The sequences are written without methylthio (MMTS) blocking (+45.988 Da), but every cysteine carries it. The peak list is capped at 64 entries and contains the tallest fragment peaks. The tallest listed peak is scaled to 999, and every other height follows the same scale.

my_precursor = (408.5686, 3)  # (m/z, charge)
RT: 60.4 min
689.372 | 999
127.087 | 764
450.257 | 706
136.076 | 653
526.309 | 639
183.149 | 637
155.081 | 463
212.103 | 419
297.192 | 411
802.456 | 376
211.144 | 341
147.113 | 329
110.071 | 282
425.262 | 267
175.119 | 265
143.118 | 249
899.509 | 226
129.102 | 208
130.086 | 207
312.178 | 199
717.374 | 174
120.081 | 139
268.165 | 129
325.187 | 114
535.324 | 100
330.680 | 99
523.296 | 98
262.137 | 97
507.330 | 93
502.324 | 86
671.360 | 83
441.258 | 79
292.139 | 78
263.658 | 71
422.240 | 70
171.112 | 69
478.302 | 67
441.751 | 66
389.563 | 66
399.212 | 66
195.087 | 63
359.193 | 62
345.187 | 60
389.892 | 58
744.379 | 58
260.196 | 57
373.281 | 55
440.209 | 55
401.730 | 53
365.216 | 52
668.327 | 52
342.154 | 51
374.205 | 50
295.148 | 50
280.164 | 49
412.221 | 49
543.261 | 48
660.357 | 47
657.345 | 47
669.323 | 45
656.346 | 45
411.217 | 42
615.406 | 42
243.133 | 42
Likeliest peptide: GPGLPLYTLHR, probability 0.98
Mods: none
Formula: C57H90N16O14
Theoretical neutral mass: 1222.6822 Da
Explained intensity: 78%
Backbone bonds with an ion: 10 of 10
Protein's organism: Rattus norvegicus
Observed mass: 1222.684 Da
Stretches of unproven order: none
Assigned peaks:
| m/z | ion |
|---|---|
| 110.071 | imm H |
| 127.087 | a2 |
| 136.076 | imm Y |
| 143.118 | internal GL-CO |
| 155.081 | b2 |
| 171.112 | internal GL |
| 175.119 | y1 |
| 183.149 | internal LP-CO |
| 211.144 | internal LP |
| 212.103 | b3 |
| 263.658 | y4 2+ |
| 268.165 | internal PGL |
| 295.148 | y2-NH3 |
| 297.192 | a4 |
| 312.178 | y2 |
| 325.187 | b4 |
| 345.187 | y5 2+ |
| 365.216 | internal PGLP |
| 374.205 | internal PLY |
| 389.563 | y10 3+ |
| 401.730 | y6 2+ |
| 422.240 | b5 |
| 425.262 | y3 |
| 441.258 | y7-H2O 2+ |
| 450.257 | y7 2+ |
| 478.302 | internal PGLPL |
| 507.330 | a6 |
| 526.309 | y4 |
| 535.324 | b6 |
| 671.360 | y5-H2O |
| 689.372 | y5 |
| 802.456 | y6 |
| 899.509 | y7 |

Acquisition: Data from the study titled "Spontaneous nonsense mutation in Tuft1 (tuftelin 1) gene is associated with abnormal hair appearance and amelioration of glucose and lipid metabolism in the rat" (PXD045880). In terms of species, the sample is from Rattus norvegicus. Conditions of this sample: strain: BXH6 recombinant inbred; material: liver; genotype: Tuft1 nonsense mutant. Cleavage enzyme: trypsin. The fragmentation method was HCD, and the measurements were made on Orbitrap Exploris 480.